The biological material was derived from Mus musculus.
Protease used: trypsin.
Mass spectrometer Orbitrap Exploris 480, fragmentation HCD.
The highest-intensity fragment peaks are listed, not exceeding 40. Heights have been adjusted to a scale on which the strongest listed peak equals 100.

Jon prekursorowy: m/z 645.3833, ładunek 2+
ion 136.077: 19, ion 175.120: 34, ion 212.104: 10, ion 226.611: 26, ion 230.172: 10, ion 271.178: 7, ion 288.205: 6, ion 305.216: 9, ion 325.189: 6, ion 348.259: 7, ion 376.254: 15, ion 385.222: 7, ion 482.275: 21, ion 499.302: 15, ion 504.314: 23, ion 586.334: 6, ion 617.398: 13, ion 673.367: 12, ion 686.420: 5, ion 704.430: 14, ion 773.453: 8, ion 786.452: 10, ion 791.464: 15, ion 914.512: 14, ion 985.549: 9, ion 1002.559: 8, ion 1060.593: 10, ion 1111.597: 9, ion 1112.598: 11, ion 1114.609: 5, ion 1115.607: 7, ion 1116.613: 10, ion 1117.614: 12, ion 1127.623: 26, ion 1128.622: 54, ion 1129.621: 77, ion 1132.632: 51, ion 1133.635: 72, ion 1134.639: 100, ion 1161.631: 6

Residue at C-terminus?
It is arginine (R).

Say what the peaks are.
175.120 y1; 288.205 y2; 499.302 y4; 586.334 y5; 673.367 y6; 786.452 y7; 914.512 y8; 376.254 b1; 504.314 b2; 617.398 b3; 704.430 b4; 791.464 b5; 1002.559 b7; 271.178 y2-NH3; 385.222 y3-NH3; 482.275 y4-NH3; 686.420 b4-H2O; 773.453 b5-H2O; 348.259 a1; 325.189 int(PNL); 305.216 cleaved tag

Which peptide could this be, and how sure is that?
{"[TMTpro]-AQISSPNLR": "99%"}

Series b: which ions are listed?
b1, b2, b3, b4, b5 and b7.

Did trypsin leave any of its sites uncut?
No missed sites.

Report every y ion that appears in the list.
y1, y2, y4, y5, y6, y7 and y8.

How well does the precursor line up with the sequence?
The error is +7.5 ppm, given a calculated m/z of 645.3785.